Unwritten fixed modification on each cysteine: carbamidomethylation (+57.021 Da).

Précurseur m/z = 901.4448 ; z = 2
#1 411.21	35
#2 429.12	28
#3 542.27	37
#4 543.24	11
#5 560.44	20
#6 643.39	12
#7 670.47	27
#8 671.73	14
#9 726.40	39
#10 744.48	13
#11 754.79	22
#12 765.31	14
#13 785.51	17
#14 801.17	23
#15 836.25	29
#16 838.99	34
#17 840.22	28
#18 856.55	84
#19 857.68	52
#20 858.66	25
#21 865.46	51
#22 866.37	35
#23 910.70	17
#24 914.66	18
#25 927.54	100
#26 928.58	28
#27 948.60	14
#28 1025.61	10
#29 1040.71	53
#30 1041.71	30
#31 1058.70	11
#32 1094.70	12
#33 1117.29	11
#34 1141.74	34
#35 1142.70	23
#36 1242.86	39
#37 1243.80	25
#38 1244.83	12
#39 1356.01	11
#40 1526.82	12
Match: (ac)-TDSTITTIAADGSHIEK
ID confidence: 99%
Mods: acetylation on the N-terminus
Chemical formula: C75H124N20O31
Precursor mass error: +0.5 ppm
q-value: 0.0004
Precursor neutral mass: 1800.875 Da
Peak labels:
#1 411.21	35 <?>
#2 429.12	28 <?>
#3 542.27	37 <?>
#4 543.24	11 <?>
#5 560.44	20 <b5>
#6 643.39	12 <b6-H2O>
#7 670.47	27 <y6>
#8 671.73	14 <?>
#9 726.40	39 <?>
#10 744.48	13 <b7-H2O>
#11 754.79	22 <?>
#12 765.31	14 <?>
#13 785.51	17 <y7>
#14 801.17	23 <?>
#15 836.25	29 <?>
#16 838.99	34 <?>
#17 840.22	28 <?>
#18 856.55	84 <y8>
#19 857.68	52 <y8 isotope>
#20 858.66	25 <?>
#21 865.46	51 <?>
#22 866.37	35 <?>
#23 910.70	17 <?>
#24 914.66	18 <?>
#25 927.54	100 <y9>
#26 928.58	28 <?>
#27 948.60	14 <?>
#28 1025.61	10 <?>
#29 1040.71	53 <y10>
#30 1041.71	30 <y10 isotope>
#31 1058.70	11 <?>
#32 1094.70	12 <?>
#33 1117.29	11 <?>
#34 1141.74	34 <y11>
#35 1142.70	23 <y11 isotope>
#36 1242.86	39 <y12>
#37 1243.80	25 <y12 isotope>
#38 1244.83	12 <?>
#39 1356.01	11 <y13>
#40 1526.82	12 <b15>

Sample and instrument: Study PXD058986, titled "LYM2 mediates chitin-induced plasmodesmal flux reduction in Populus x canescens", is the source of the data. The sample originates from Populus tremula x Populus alba. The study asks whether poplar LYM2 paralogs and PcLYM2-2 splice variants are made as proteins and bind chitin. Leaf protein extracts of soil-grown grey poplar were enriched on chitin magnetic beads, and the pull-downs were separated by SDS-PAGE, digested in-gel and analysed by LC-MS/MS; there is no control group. Sample details: strain: INRA 717-1B4; material: leaf; extract: chitin bead affinity pull-down, SDS-PAGE gel slice in-gel tryptic digest. Peptides were produced with trypsin as the protease. Data acquired on LTQ Orbitrap Velos. Low-resolution MS/MS; allow 0.5 m/z on fragment masses.